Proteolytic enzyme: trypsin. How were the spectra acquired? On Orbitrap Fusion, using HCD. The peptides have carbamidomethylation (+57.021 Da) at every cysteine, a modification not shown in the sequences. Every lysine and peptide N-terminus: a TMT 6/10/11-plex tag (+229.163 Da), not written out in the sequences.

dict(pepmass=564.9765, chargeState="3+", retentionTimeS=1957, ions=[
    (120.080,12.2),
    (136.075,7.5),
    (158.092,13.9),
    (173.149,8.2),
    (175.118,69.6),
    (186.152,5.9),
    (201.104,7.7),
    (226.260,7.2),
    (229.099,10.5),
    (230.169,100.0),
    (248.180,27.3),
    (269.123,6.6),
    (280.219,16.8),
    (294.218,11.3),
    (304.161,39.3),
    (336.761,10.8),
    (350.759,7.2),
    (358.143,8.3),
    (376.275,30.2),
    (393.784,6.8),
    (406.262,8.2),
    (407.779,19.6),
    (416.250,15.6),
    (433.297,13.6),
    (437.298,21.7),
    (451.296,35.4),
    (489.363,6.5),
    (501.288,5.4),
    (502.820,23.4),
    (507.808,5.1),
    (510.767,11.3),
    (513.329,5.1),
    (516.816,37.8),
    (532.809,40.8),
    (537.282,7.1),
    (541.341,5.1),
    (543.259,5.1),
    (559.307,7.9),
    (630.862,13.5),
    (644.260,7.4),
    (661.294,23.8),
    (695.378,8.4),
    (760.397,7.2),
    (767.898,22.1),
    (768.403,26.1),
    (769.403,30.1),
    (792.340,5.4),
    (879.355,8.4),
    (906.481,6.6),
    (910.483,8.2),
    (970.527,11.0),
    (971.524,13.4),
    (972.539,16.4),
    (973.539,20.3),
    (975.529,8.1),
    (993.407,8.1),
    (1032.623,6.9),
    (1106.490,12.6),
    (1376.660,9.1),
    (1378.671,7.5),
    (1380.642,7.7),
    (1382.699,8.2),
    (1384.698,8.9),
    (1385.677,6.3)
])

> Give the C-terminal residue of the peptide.
Residue: arginine (R).

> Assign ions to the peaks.
ion	m/z
y1 +R	175.118
y2 +E	304.161
y5 +PME	661.294
y6 +M	792.340
y8 +NS	993.407
y9 +L	1106.490
b1^2+ +K	294.218
b2^2+ +L	350.759
b3^2+ +N	407.779
b4^2+ +S	451.296
b5 +M	1032.623
b5^2+	516.816
b7^2+ +PM	630.862
b8^2+ +E	695.378
y1-NH3	158.092
y5-NH3	644.260
b5-H2O^2+	507.808
precursor-NH3^3+	559.307
int. PME	358.143
intact tag	230.169

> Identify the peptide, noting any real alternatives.
KLNSMPMEER - 99%

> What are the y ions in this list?
y1, y2, y5, y6, y8 and y9.

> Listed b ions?
b1, b2, b3, b4, b5, b7 and b8.